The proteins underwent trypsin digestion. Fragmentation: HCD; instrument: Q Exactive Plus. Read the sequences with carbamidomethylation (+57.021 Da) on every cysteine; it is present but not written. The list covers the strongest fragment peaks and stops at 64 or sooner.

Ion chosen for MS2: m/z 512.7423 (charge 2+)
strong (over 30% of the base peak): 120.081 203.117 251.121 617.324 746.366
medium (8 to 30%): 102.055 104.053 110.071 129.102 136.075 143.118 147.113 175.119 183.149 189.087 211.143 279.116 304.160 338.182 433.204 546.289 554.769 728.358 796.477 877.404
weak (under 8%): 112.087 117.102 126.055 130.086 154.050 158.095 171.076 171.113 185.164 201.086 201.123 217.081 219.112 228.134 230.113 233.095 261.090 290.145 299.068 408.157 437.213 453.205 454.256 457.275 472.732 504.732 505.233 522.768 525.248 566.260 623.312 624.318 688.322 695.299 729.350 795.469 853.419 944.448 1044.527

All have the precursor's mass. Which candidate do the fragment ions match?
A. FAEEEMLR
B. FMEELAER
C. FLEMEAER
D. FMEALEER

D, FMEALEER. A count of matched b and y ions gives 3 for A, 7 for B, 3 for C and 9 for D.

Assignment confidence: almost certain
What each peak is: 175.119 [y1], 304.160 [y2], 433.204 [y3], 546.289 [y4], 617.324 [y5], 746.366 [y6], 877.404 [y7], 279.116 [b2], 408.157 [b3], 728.358 [y6-H2O], 251.121 [a2], 201.086 [internal EA], 233.095 [internal ME-CO], 261.090 [internal ME], 102.055 [imm(E)], 104.053 [imm(M)], 112.087 [imm(R-NH3)], 120.081 [imm(F)]